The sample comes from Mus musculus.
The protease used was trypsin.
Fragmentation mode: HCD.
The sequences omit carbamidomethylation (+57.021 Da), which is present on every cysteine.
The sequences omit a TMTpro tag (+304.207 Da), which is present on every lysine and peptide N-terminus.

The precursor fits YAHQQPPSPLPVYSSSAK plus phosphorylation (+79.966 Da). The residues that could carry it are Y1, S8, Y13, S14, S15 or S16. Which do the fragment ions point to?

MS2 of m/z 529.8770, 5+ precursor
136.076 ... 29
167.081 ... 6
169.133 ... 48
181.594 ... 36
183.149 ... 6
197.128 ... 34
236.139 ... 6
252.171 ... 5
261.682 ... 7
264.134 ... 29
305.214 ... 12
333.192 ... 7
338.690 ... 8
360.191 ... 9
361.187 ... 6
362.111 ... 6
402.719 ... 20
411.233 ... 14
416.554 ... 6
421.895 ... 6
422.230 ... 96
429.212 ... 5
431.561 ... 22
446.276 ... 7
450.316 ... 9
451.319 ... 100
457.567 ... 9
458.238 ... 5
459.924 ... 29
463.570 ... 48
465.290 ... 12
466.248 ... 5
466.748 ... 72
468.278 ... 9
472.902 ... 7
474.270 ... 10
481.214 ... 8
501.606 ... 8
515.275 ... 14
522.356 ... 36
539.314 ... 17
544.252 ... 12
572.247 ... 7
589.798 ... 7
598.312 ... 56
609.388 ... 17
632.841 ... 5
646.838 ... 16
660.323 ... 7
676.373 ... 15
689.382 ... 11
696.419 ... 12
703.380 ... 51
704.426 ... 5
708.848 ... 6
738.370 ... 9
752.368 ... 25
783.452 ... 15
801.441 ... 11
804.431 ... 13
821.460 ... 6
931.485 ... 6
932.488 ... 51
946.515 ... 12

Result: site S8, YAHQQPPS(ph)PLPVYSSSAK. Looking at b10++ at 752.368 and y6 at 946.515, the match is with S8, not with Y13. The observation of b10++ at 752.368, y5 at 783.452 and y6 at 946.515 is consistent with S8 and inconsistent with S14. The observation of b4++ at 402.719, b5++ at 466.748 and b5 at 932.488 is consistent with S8 and inconsistent with Y1.

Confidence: 0.99
Identified fragments: 136.076 is imm(Y); 169.133 is int(PV-CO); 197.128 is int(PV); 261.682 is y2++; 305.214 is tag ion; 338.690 is b3++; 360.191 is int(PVY); 362.111 is int(PPS(ph)); 402.719 is b4++; 451.319 is y1; 458.238 is b5-NH3++; 466.748 is b5++; 468.278 is b1; 515.275 is b6++; 522.356 is y2; 539.314 is b2; 572.247 is int(PPS(ph)PL); 598.312 is b8-H3PO4++; 609.388 is y3; 646.838 is b9-H3PO4++; 676.373 is b3; 696.419 is y4; 703.380 is b10-H3PO4++; 752.368 is b10++; 783.452 is y5; 801.441 is b12-H3PO4++; 804.431 is b4; 932.488 is b5; 946.515 is y6